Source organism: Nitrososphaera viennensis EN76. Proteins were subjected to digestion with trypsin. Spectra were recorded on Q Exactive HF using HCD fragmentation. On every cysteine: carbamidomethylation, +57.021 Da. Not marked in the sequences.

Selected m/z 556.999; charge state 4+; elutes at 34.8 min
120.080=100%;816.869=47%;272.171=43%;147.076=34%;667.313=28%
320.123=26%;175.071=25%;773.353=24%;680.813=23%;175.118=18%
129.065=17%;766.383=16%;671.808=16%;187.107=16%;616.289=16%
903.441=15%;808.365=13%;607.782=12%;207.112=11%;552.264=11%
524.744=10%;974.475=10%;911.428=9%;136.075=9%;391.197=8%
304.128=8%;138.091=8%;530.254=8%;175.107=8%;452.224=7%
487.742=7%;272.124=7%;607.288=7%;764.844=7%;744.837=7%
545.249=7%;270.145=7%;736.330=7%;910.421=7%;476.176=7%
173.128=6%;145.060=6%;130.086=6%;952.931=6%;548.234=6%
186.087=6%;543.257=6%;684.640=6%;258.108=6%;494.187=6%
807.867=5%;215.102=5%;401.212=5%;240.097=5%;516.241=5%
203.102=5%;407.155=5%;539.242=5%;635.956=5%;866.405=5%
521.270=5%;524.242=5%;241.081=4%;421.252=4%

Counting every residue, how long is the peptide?
20 residues in total.

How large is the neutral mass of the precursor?
Mass (neutral) 2223.967 Da, computed as (m/z − 1.00728) × 4.

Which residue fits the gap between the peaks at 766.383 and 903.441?
A difference of 137.058 is observed; it matches histidine (H), residue mass 137.059.

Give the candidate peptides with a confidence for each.
  SSFGDVSGQEQEAHVHEEPR (0.99)

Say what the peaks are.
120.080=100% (imm F);816.869=47% (y14²⁺);272.171=43% (y2);147.076=34% (a2);667.313=28% (y5)
320.123=26% (int. FGD);175.071=25% (b2);773.353=24% (y13²⁺);680.813=23% (y11²⁺);175.118=18% (y1)
129.065=17% (unknown);766.383=16% (y6);671.808=16% (y11-H2O²⁺);187.107=16% (int. VS);616.289=16% (y10²⁺)
903.441=15% (y7);808.365=13% (unknown);607.782=12% (y10-NH3²⁺);207.112=11% (unknown);552.264=11% (y9²⁺)
524.744=10% (unknown);974.475=10% (y8);911.428=9% (unknown);136.075=9% (unknown);391.197=8% (unknown)
304.128=8% (b3-H2O);138.091=8% (unknown);530.254=8% (y4);175.107=8% (unknown);452.224=7% (y7²⁺)
487.742=7% (y8²⁺);272.124=7% (int. GDV);607.288=7% (y10-H2O²⁺);764.844=7% (y13-NH3²⁺);744.837=7% (y12²⁺)
545.249=7% (unknown);270.145=7% (unknown);736.330=7% (y12-NH3²⁺);910.421=7% (unknown);476.176=7% (b5-H2O)
173.128=6% (unknown);145.060=6% (int. SG);130.086=6% (unknown);952.931=6% (unknown);548.234=6% (unknown)
186.087=6% (int. GQ);543.257=6% (y9-H2O²⁺);684.640=6% (unknown);258.108=6% (int. QE);494.187=6% (b5)
807.867=5% (y14-H2O²⁺);215.102=5% (int. DV);401.212=5% (y3);240.097=5% (int. QE-H2O);516.241=5% (unknown)
203.102=5% (unknown);407.155=5% (int. SFGD);539.242=5% (unknown);635.956=5% (unknown);866.405=5% (y15²⁺)
521.270=5% (unknown);524.242=5% (unknown);241.081=4% (unknown);421.252=4% (unknown)

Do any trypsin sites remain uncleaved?
Missed cleavages: none.

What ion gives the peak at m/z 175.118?
m/z: 175.118 | Ion: y1 | Description: the last residue (R), charge 1+